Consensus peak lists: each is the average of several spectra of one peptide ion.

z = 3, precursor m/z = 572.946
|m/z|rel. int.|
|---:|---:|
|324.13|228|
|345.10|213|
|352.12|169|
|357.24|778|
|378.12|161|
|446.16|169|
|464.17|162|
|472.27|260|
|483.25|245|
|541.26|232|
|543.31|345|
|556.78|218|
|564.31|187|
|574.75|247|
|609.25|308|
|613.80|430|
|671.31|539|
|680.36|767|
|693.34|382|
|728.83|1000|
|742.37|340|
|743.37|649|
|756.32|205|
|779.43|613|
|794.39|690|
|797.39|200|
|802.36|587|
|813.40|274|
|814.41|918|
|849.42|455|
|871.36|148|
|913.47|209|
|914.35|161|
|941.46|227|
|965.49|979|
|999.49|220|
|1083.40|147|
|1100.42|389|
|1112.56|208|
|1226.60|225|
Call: IFDDGGFGEVHADPIK
Est. probability: 99%
Modified residues: none | Theoretical neutral mass: 1715.8155 Da | Share of listed intensity explained: 52% | Bond coverage: 11 of 15 | Residues whose order the peaks leave open: G8-E9, P14-K16
Peak labels:
728.83	y14++
965.49	y9
357.24	y3
680.36	y6
779.43	y7
802.36	y15++
671.31	y13++
613.80	y12++
543.31	y5
472.27	y4
483.25	y9++
324.13	int(HAD)
1226.60	y12
556.78	y10++
345.10	int(DDGG)
1112.56	y10
378.12	int(FDD)

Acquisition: Sample species: Zea mays. Fragmentation: CID.